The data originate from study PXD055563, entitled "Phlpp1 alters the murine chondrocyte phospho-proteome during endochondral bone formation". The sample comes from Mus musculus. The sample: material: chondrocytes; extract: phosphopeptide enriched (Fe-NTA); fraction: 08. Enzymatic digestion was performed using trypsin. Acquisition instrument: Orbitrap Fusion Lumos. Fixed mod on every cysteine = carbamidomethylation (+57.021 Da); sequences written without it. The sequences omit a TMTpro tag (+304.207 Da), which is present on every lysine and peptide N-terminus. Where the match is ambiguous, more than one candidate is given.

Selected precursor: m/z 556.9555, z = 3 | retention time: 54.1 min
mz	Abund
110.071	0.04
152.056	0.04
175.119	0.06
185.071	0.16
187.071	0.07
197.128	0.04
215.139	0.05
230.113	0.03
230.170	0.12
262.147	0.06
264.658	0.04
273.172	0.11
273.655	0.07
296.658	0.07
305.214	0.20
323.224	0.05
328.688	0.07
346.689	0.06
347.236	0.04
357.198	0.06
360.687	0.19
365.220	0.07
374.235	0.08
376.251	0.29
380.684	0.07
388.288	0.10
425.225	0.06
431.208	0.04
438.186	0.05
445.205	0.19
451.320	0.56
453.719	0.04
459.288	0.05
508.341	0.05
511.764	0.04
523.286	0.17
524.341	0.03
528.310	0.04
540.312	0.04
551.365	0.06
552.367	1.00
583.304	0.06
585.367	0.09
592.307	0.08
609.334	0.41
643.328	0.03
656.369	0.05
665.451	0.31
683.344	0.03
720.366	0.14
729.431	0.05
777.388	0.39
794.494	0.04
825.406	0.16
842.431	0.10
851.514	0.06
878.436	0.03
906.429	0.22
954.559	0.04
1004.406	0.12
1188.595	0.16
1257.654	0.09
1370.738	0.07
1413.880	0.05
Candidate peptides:
1. AM[+15.9949]S[+79.9663]QGEITK	99%
Calculated mass: 1667.8451 Da; Share of listed intensity explained: 51%; Backbone bonds with an ion: 7 of 8; From protein: Unconventional myosin-IXa (Myo9a, Q8C170); Taxon: Mus musculus; Precursor neutral mass: 1667.845 Da
What each peak is: 552.367 [y2] | 451.320 [y1] | 777.388 [b5-H3PO4] | 665.451 [y3] | 376.251 [b1] | 906.429 [b6-H3PO4] | 305.214 [cleaved tag] | 523.286 [b2] | 720.366 [b4-H3PO4] | 1004.406 [b6] | 592.307 [b3-H3PO4] | 187.071 [internal-GE] | 851.514 [y5] | 215.139 [internal-IT] | 459.288 [b2-CH4SO] | 794.494 [y4] | 197.128 [internal-IT-H2O]